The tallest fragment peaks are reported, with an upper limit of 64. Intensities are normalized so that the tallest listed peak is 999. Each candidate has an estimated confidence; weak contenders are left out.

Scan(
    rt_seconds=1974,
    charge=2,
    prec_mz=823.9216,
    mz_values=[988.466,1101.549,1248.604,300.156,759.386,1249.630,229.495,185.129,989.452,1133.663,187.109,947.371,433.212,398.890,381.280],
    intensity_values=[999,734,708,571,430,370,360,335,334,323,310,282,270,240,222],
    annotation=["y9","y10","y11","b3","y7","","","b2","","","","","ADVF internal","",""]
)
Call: LADVFINDAFGTAHR (highly likely, 90%)
Mods: none
Molecular formula: C74H111N21O22
Theoretical neutral mass: 1645.8213 Da
Intensity explained: 62%
Cleavages seen: 6 of 14
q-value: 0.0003
Order not fixed by the main ion series: L1-A2, N7-D8, A9-R15

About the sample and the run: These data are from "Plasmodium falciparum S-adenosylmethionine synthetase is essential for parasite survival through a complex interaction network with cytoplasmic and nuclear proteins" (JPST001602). Conditions of this sample: organism: Plasmodium falciparum; strain: NF54; extract: streptavidin pull-down of biotinylated proteins; method: nanoLC-MS/MS Orbitrap Exploris 480 DDA positive mode. Protease: trypsin. Dissociation method: HCD.